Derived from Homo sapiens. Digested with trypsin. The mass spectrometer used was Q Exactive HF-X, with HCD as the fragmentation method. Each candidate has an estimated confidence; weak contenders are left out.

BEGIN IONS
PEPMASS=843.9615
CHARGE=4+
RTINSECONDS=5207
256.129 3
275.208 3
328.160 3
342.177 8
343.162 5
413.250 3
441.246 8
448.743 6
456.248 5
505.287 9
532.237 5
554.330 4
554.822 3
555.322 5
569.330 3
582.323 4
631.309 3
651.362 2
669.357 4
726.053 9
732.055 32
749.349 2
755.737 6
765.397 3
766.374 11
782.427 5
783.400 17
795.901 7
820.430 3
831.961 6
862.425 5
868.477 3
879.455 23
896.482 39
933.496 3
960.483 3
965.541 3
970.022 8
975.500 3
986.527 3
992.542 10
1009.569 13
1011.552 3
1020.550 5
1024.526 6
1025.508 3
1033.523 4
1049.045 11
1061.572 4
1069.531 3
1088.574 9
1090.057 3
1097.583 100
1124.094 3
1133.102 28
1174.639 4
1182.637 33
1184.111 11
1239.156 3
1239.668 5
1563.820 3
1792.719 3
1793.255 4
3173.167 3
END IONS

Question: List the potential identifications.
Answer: INNVIDNLIVAPGTFEVQIEEVRQVGSYKK [very high]

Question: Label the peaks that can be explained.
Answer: 256.129 (internal PGT); 275.208 (y2); 328.160 (internal NNV); 342.177 (b3); 343.162 (internal IDN); 413.250 (a4); 441.246 (b4); 456.248 (internal IDNL); 532.237 (internal PGTFE); 554.330 (b5); 582.323 (y5); 631.309 (internal PGTFEV); 669.357 (b6); 732.055 (y19+++); 755.737 (y20+++); 765.397 (b7-H2O); 766.374 (b7-NH3); 782.427 (y13++); 783.400 (b7); 831.961 (y14++); 879.455 (b8-NH3); 896.482 (b8); 965.541 (y8); 970.022 (y16++); 992.542 (b9-NH3); 1009.569 (b9); 1011.552 (y17-H2O++); 1020.550 (y17++); 1049.045 (y18++); 1088.574 (y19-H2O++); 1097.583 (y19++); 1124.094 (y20-H2O++); 1133.102 (y20++); 1182.637 (y21++); 1239.156 (y22++); 1239.668 (y22++ 13C)

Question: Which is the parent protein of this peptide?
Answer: Interleukin enhancer-binding factor 2 (ILF2, Q12905), residues 81 to 110.

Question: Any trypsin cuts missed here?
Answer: 2 (after R23 and K29).

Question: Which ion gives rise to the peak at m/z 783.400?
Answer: It is b7 at m/z 783.400: the first 7 residues (INNVIDN), charge 1+.